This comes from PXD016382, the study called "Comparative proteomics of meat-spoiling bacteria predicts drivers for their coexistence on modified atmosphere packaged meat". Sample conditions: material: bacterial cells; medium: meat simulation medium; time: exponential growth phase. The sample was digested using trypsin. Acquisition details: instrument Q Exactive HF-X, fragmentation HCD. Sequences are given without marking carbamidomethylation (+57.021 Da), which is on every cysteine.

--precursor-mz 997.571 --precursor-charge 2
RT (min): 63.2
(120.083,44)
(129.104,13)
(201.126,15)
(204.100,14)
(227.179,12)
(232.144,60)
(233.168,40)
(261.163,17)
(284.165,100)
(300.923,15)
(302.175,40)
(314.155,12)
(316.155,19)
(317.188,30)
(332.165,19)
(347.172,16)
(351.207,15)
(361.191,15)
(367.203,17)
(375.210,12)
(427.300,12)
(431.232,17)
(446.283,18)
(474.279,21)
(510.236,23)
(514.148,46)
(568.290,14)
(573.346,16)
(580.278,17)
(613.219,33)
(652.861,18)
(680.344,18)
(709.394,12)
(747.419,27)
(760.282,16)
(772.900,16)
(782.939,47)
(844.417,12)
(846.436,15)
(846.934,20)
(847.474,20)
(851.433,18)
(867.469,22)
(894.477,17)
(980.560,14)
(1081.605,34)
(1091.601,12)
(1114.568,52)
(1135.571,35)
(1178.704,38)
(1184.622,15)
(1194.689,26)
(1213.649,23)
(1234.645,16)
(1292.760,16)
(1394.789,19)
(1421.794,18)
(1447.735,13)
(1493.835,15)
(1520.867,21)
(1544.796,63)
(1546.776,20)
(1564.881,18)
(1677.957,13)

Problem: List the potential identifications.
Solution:
* FIGGVVENPDRPLVAILGGA, high

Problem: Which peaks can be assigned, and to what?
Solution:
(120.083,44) [imm F]
(129.104,13) [unassigned]
(201.126,15) [unassigned]
(204.100,14) [y3]
(227.179,12) [unassigned]
(232.144,60) [unassigned]
(233.168,40) [a2]
(261.163,17) [b2]
(284.165,100) [unassigned]
(300.923,15) [unassigned]
(302.175,40) [unassigned]
(314.155,12) [unassigned]
(316.155,19) [unassigned]
(317.188,30) [y4]
(332.165,19) [unassigned]
(347.172,16) [unassigned]
(351.207,15) [unassigned]
(361.191,15) [unassigned]
(367.203,17) [unassigned]
(375.210,12) [b4]
(427.300,12) [unassigned]
(431.232,17) [unassigned]
(446.283,18) [a5]
(474.279,21) [b5]
(510.236,23) [unassigned]
(514.148,46) [unassigned]
(568.290,14) [unassigned]
(573.346,16) [b6]
(580.278,17) [unassigned]
(613.219,33) [unassigned]
(652.861,18) [unassigned]
(680.344,18) [unassigned]
(709.394,12) [unassigned]
(747.419,27) [b14++]
(760.282,16) [unassigned]
(772.900,16) [unassigned]
(782.939,47) [b15++]
(844.417,12) [unassigned]
(846.436,15) [unassigned]
(846.934,20) [unassigned]
(847.474,20) [unassigned]
(851.433,18) [unassigned]
(867.469,22) [unassigned]
(894.477,17) [unassigned]
(980.560,14) [unassigned]
(1081.605,34) [unassigned]
(1091.601,12) [unassigned]
(1114.568,52) [unassigned]
(1135.571,35) [unassigned]
(1178.704,38) [y12]
(1184.622,15) [b11]
(1194.689,26) [unassigned]
(1213.649,23) [unassigned]
(1234.645,16) [unassigned]
(1292.760,16) [y13]
(1394.789,19) [unassigned]
(1421.794,18) [y14]
(1447.735,13) [unassigned]
(1493.835,15) [b14]
(1520.867,21) [y15]
(1544.796,63) [unassigned]
(1546.776,20) [unassigned]
(1564.881,18) [b15]
(1677.957,13) [b16]

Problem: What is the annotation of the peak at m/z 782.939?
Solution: m/z: 782.939 | Ion: b15++ | Description: the first 15 residues (FIGGVVENPDRPLVA), charge 2+